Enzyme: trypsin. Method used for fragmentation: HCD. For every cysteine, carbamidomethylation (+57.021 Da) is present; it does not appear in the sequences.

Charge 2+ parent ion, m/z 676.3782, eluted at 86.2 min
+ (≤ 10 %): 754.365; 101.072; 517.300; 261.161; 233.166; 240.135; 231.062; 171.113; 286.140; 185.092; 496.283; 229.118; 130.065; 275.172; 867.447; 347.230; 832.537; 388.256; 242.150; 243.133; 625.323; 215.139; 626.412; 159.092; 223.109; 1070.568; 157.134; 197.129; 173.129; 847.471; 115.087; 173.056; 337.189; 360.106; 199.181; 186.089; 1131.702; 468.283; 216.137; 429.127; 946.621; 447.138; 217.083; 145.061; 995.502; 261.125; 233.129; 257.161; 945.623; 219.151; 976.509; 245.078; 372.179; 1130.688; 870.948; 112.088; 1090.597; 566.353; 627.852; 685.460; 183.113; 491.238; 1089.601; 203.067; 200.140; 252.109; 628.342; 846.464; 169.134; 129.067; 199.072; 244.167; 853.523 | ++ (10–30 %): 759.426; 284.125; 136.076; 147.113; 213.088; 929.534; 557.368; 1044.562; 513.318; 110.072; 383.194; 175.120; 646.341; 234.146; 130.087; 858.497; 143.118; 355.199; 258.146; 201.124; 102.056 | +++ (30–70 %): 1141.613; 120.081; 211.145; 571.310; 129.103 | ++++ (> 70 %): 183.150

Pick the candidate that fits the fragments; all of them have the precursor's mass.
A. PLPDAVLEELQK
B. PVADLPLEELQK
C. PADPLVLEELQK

Option A. b and y ions matched to peaks: 13 for A, 10 for B and 9 for C.

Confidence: very strong, 99%
Interpreted peaks: immonium Q at 101.072, immonium E at 102.056, y1-H2O at 129.103, y1-NH3 at 130.087, y1 at 147.113, a2 at 183.150, b2 at 211.145, y2-H2O at 257.161, y2-NH3 at 258.146, y2 at 275.172, internal PDA at 284.125, internal DAV at 286.140, internal LEE at 372.179, internal PDAV at 383.194, y3 at 388.256, y4 at 517.300, y10^2+ at 571.310, internal PDAVLE at 625.323, y11^2+ at 627.852, y5 at 646.341, y6 at 759.426, y7 at 858.497, y8 at 929.534, y9 at 1044.562, y10 at 1141.613